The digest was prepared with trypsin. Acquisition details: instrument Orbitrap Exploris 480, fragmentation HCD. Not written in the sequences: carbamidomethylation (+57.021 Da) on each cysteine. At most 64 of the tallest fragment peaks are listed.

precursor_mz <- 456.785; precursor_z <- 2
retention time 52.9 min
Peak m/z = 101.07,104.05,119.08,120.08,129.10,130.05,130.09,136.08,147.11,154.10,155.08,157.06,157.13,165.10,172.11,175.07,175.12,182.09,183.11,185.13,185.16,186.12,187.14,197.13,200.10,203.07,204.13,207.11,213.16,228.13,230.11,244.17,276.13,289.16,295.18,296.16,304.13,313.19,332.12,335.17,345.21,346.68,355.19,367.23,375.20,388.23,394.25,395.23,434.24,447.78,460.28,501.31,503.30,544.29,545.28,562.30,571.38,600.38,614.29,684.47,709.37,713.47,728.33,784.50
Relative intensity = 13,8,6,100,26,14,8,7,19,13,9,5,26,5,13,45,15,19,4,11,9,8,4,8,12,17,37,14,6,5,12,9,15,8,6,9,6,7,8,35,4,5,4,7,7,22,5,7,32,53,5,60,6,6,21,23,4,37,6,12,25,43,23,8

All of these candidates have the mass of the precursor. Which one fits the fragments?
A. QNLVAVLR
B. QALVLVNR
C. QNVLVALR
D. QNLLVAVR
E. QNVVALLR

Candidate B: QALVLVNR.

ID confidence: confident, 99%
Ion assignments: 175.12 -> y1+, 289.16 -> y2+, 388.23 -> y3+, 501.31 -> y4+, 600.38 -> y5+, 713.47 -> y6+, 784.50 -> y7+, 200.10 -> b2+, 313.19 -> b3+, 182.09 -> b2-H2O+, 295.18 -> b3-H2O+, 296.16 -> b3-NH3+, 394.25 -> b4-H2O+, 395.23 -> b4-NH3+, 101.07 -> a1+, 172.11 -> a2+, 447.78 -> parent-H2O++
Another precursor seems to contribute: DSFQVMGK, charge 2, m/z 456.22; its peaks: 147.11 -> y1+, 203.07 -> b2+, 204.13 -> y2+, 335.17 -> y3+, 434.24 -> y4+, 562.30 -> y5+, 709.37 -> y6+